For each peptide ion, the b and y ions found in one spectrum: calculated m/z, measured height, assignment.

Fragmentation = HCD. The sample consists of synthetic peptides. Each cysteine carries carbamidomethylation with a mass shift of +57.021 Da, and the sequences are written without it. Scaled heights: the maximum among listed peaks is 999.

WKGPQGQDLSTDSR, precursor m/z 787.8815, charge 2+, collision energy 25
175.119	40 = y_1
262.151	569 = y_2
315.182	310 = b_2
372.203	100 = b_3
565.258	90 = y_5
602.284	80 = y_11^2
630.794	330 = y_12^2
678.342	120 = y_6
694.842	230 = y_13^2
782.394	50 = b_7
793.369	110 = y_7
897.421	110 = b_8
978.449	110 = y_9
1010.505	50 = b_9
1203.560	180 = y_11
1260.582	999 = y_12
1313.612	310 = b_12

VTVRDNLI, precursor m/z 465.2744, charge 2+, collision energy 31
132.102	360 = y_1
201.123	100 = b_2
245.186	50 = y_2
343.185	40 = b_6^2
456.293	50 = b_4
571.320	70 = b_5
630.357	80 = y_5
685.363	999 = b_6
729.425	430 = y_6
798.447	380 = b_7
830.473	450 = y_7

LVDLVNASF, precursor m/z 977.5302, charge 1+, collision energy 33
166.086	20 = y_1
213.160	150 = b_2
253.118	50 = y_2
324.155	10 = y_3
328.187	999 = b_3
438.198	20 = y_4
441.271	330 = b_4
540.339	60 = b_5
654.382	20 = b_6
725.419	80 = b_7

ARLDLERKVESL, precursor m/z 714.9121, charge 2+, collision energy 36
132.102	193 = y_1
219.134	161 = y_2
228.146	322 = b_2
427.746	129 = b_7^2
456.257	999 = b_4
491.793	258 = b_8^2
541.327	129 = b_9^2
569.341	97 = b_5
575.340	161 = y_5
601.343	97 = y_10^2
605.849	677 = b_10^2
649.365	193 = b_11^2
698.383	483 = b_6
731.441	258 = y_6
854.484	290 = b_7
860.484	258 = y_7
973.568	870 = y_8
1088.595	483 = y_9
1201.679	580 = y_10

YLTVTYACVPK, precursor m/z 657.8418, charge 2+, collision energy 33
147.113	170 = y_1
244.166	829 = y_2
277.155	809 = b_2
343.234	120 = y_3
378.202	370 = b_3
419.710	20 = y_7^2
477.271	20 = b_4
503.265	170 = y_4
574.302	290 = y_5
737.365	370 = y_6
838.413	999 = y_7
937.481	370 = y_8
1038.529	859 = y_9
1151.613	60 = y_10
1168.571	10 = b_10

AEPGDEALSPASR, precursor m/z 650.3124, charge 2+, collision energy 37
175.119	140 = y_1
201.087	200 = b_2
262.151	40 = y_2
333.188	30 = y_3
430.241	609 = y_4
470.188	280 = b_5
517.273	999 = y_5
550.273	470 = y_11^2
630.357	909 = y_6
701.394	879 = y_7
830.437	509 = y_8
945.464	430 = y_9
1002.485	949 = y_10
1099.538	450 = y_11

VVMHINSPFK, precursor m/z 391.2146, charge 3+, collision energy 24
147.113	100 = y_1
199.144	100 = b_2
294.181	30 = y_2
421.730	569 = y_7^2
467.243	20 = b_4
478.266	70 = y_4
487.250	999 = y_8^2
536.784	869 = y_9^2
592.309	140 = y_5
705.393	290 = y_6
781.403	20 = b_7
842.452	170 = y_7
973.492	10 = y_8

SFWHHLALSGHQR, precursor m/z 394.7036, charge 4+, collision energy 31
175.119	180 = y_1
220.622	220 = y_3^2
235.108	70 = b_2
249.133	120 = y_4^2
292.649	210 = y_5^2
303.178	330 = y_2
340.190	100 = y_9^3
349.191	120 = y_6^2
384.709	110 = y_7^2
385.876	250 = y_10^3
404.698	20 = b_6^2
440.236	170 = y_3
441.251	80 = y_8^2
447.902	60 = y_11^3
497.258	400 = y_4
509.781	300 = y_9^2
558.246	50 = b_4
578.310	130 = y_10^2
584.290	999 = y_5
695.305	40 = b_5
697.374	330 = y_6
768.411	470 = y_7
881.495	240 = y_8
1018.554	20 = y_9